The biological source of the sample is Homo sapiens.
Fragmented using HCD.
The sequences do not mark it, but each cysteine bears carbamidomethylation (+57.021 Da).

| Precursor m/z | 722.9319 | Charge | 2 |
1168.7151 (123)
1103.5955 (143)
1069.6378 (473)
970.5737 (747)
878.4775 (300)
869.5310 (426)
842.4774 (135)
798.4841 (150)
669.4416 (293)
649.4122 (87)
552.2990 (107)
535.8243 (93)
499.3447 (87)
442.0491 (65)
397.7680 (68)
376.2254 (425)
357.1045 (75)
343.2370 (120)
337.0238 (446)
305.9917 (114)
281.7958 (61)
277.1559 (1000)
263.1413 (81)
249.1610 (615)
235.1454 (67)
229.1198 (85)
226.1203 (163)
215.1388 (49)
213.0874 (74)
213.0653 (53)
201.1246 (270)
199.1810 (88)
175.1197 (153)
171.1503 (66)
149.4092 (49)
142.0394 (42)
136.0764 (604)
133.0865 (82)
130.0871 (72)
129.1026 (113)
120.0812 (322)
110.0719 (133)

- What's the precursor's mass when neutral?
  In daltons, 1443.849, from (m/z − 1.00728) × 2.

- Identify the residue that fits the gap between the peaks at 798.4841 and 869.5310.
  Gap: 71.0469 | Match: alanine (A) | Residue mass: 71.0371

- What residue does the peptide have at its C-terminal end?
  Residue: lysine (K).

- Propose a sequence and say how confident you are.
  IYVVTAEGLRPVK
Chance of being right: 99%

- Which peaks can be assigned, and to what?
  - 129.1026: y1-H2O
- 130.0871: y1-NH3
- 136.0764: immonium Y
- 201.1246: int VT
- 235.1454: int YV-CO
- 249.1610: a2
- 263.1413: int YV
- 277.1559: b2
- 343.2370: y3
- 376.2254: b3
- 499.3447: y4
- 669.4416: y6
- 798.4841: y7
- 869.5310: y8
- 970.5737: y9
- 1069.6378: y10
- 1168.7151: y11

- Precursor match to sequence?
  Calculated m/z 722.9298 implies an error of +3.0 ppm.